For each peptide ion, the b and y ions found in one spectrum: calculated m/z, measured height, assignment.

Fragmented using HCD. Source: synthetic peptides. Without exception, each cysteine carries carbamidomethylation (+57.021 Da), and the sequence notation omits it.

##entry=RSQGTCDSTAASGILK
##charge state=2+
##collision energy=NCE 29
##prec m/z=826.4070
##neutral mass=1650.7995
m/z,relative abundance,assignment
147.113,71,y1
260.197,100,y2
430.302,31,y4
517.334,30,y5
532.725,16,b10^2+
568.243,29,b11^2+
640.270,18,b13^2+
696.812,16,b14^2+
805.326,50,b7
847.488,32,y9
993.405,17,b9
1064.443,25,b10
1135.480,33,b11
1222.512,17,b12
1279.533,94,b13
1392.617,90,b14
1505.701,42,b15
$$$$

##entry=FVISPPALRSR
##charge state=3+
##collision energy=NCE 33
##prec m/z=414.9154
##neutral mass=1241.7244
m/z,relative abundance,assignment
175.119,16,y1
247.144,18,b2
262.151,2,y2
350.217,25,y6^2+
398.743,100,y7^2+
442.259,81,y8^2+
498.801,70,y9^2+
548.335,11,y10^2+
699.426,29,y6
796.479,11,y7
883.511,3,y8
$$$$

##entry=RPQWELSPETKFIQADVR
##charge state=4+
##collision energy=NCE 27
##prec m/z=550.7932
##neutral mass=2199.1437
m/z,relative abundance,assignment
175.119,2,y1
254.161,9,b2
274.187,27,y2
284.653,1,b4^2+
349.174,8,b5^2+
382.220,7,b3
389.214,2,y3
405.716,10,b6^2+
435.238,58,y11^3+
449.233,20,b7^2+
460.251,6,y4
464.249,10,y12^3+
488.782,1,y8^2+
539.306,11,y9^2+
568.299,8,b4
588.310,7,y5
603.828,7,y10^2+
652.354,100,y11^2+
695.870,31,y12^2+
697.342,39,b5
701.394,4,y6
752.412,11,y13^2+
810.426,24,b6
816.933,1,y14^2+
848.462,8,y7
897.458,18,b7
976.557,2,y8
1077.605,3,y9
$$$$

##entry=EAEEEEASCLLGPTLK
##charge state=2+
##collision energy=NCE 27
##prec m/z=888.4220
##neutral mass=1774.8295
m/z,relative abundance,assignment
147.113,7,y1
201.087,15,b2
260.197,6,y2
330.130,20,b3
361.245,2,y3
458.297,33,y4
459.172,15,b4
515.319,100,y5
588.215,14,b5
628.403,26,y6
717.257,9,b6
741.487,15,y7
788.294,9,b7
875.326,4,b8
901.518,26,y8
988.550,69,y9
1035.357,3,b9
1059.587,56,y10
1148.441,8,b10
1188.629,46,y11
1261.525,4,b11
1317.672,30,y12
1446.714,18,y13
1575.757,4,y14
$$$$

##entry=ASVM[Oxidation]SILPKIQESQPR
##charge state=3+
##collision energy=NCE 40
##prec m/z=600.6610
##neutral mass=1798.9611
m/z,relative abundance,assignment
159.076,14,b2
175.119,26,y1
258.145,8,b3
272.172,24,y2
400.230,6,y3
405.180,3,b4
429.227,5,y7^2+
487.262,36,y4
492.212,2,b5
493.275,24,y8^2+
541.801,93,y9^2+
598.343,22,y10^2+
616.305,30,y5
654.885,2,y11^2+
698.401,5,y12^2+
744.363,64,y6
771.919,2,y13^2+
857.448,68,y7
985.543,17,y8
1082.595,100,y9
1195.679,13,y10
1308.763,1,y11
1395.795,1,y12
$$$$

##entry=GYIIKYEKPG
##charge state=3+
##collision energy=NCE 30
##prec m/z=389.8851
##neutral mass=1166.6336
m/z,relative abundance,assignment
173.092,81,y2
221.092,28,b2
297.150,2,y5^2+
301.187,34,y3
334.176,3,b3
361.198,100,y6^2+
417.740,49,y7^2+
430.230,16,y4
474.282,39,y8^2+
555.813,2,y9^2+
593.293,71,y5
721.388,73,y6
834.472,10,y7
$$$$

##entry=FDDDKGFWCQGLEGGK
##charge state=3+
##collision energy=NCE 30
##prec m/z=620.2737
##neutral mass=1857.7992
m/z,relative abundance,assignment
147.113,12,y1
204.134,10,y2
261.156,49,y3
263.103,38,b2
378.130,6,b3
390.198,28,y4
424.700,12,y8^2+
493.157,4,b4
503.282,14,y5
506.214,6,b8^2+
517.740,4,y9^2+
560.304,100,y6
586.229,7,b9^2+
621.251,2,b5
678.273,12,b6
683.832,21,y12^2+
688.362,42,y7
741.346,25,y13^2+
798.859,66,y14^2+
825.341,29,b7
848.393,66,y8
856.373,85,y15^2+
1011.421,20,b8
1034.472,24,y9
1171.451,4,b9
1181.541,8,y10
1238.562,24,y11
$$$$

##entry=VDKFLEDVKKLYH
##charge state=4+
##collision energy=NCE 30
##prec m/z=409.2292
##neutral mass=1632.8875
m/z,relative abundance,assignment
156.077,99,y1
215.103,6,b2
263.166,4,y6^3+
280.663,5,y4^2+
319.140,31,y2
343.198,4,b3
344.711,25,y5^2+
382.217,2,y9^3+
394.245,90,y6^2+
431.240,2,y10^3+
432.224,20,y3
451.758,19,y7^2+
473.938,23,y11^3+
490.266,9,b4
512.280,60,y12^3+
516.280,34,y8^2+
560.319,53,y4
572.822,53,y9^2+
603.350,4,b5
646.356,100,y10^2+
688.414,27,y5
732.393,2,b6
787.482,8,y6
847.420,4,b7
902.509,8,y7
1031.552,11,y8
1144.636,2,y9
$$$$

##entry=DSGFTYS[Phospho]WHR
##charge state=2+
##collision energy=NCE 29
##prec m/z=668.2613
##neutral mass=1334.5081
m/z,relative abundance,assignment
175.119,69,y1
203.066,50,b2
260.088,100,b3
312.178,62,y2
407.156,54,b4
465.187,19,y6^2+
498.257,46,y3
508.204,41,b5
538.721,14,y7^2+
665.256,42,y4
828.319,36,y5
929.367,87,y6
1076.435,14,y7
1133.456,25,y8
$$$$

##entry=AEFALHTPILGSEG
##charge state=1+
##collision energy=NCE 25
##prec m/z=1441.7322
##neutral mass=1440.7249
m/z,relative abundance,assignment
669.336,22,b6
672.356,14,y7
770.383,100,b7
773.404,13,y8
910.463,20,y9
980.520,14,b9
1023.547,9,y10
1093.604,28,b10
1150.625,12,b11
1237.658,7,b12
1241.652,9,y12
1366.700,20,b13
$$$$

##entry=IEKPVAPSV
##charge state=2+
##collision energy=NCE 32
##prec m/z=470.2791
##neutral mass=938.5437
m/z,relative abundance,assignment
118.086,41,y1
205.118,30,y2
243.134,28,b2
302.171,100,y3
319.697,2,b6^2+
368.224,12,b7^2+
371.229,6,b3
373.208,17,y4
411.740,4,b8^2+
468.282,8,b4
567.350,8,b5
569.329,20,y6
638.387,58,b6
697.424,53,y7
822.472,11,b8
826.467,26,y8
$$$$